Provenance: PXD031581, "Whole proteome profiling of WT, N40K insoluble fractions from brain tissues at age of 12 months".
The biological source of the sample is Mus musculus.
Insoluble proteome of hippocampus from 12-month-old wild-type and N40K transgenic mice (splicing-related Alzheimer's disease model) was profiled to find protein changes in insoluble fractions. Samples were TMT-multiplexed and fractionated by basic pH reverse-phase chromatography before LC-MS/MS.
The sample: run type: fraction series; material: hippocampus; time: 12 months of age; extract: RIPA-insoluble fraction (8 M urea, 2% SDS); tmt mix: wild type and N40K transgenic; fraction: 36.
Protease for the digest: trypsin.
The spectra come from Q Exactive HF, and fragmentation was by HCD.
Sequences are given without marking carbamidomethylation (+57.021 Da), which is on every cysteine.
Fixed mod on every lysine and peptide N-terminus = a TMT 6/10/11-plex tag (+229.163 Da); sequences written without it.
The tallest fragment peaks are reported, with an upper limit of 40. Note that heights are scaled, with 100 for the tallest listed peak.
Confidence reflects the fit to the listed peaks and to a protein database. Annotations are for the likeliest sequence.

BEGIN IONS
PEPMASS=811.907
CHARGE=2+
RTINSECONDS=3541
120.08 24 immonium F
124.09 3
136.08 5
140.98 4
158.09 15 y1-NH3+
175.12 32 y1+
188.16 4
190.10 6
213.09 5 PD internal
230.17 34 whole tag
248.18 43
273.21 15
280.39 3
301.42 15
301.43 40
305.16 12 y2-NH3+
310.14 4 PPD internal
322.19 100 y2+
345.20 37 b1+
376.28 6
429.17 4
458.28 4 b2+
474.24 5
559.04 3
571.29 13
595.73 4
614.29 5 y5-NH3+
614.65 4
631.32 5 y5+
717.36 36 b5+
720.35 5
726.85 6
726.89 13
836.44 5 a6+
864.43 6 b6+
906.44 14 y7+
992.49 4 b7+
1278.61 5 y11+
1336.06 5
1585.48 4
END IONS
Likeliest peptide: DLGSDFQPPDFR
Assignment confidence: high
Modified residues: only the fixed ones | Molecular formula: C70[13C]4H108N17[15N]O23 | Bonds covered: 7 of 11 | Species: Mus musculus